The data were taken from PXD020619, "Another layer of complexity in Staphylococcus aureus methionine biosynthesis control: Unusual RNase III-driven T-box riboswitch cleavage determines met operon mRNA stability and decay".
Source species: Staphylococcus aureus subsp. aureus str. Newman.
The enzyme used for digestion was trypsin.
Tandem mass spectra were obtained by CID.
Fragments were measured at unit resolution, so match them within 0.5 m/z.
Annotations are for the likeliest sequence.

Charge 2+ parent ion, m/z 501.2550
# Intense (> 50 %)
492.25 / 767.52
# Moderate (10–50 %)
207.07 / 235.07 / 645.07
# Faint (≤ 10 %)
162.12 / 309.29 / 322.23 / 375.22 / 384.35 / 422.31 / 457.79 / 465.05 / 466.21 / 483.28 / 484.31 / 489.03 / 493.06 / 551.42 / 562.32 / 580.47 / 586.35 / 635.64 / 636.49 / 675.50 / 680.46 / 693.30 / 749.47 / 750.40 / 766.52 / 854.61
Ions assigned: 309.29 y3; 551.42 y5; 680.46 y6; 767.52 y7; 384.35 y7²⁺; 457.79 y8²⁺; 235.07 b2; 322.23 b3; 580.47 b5; 693.30 b6; 749.47 y7-H2O; 562.32 b5-H2O; 675.50 b6-H2O; 207.07 a2; 492.25 precursor-H2O²⁺
Plausible peptides:
1) SFSEELGPK[Label:13C(6)15N(2)] (near certain, 99%)
Modified residues: a heavy SILAC label on K9; Elemental formula: C38[13C]6H68N8[15N]2O16; Calculated monoisotopic mass: 1000.4957 Da; Backbone bonds with an ion: 6 of 8; Source protein: Oxidoreductase, short chain dehydrogenase/reductase family protein (NWMN_2229, A0A0H3KEP6); Residues: 211-219; Measured neutral mass: 1000.495 Da; Order not fixed by the main ion series: G7-K9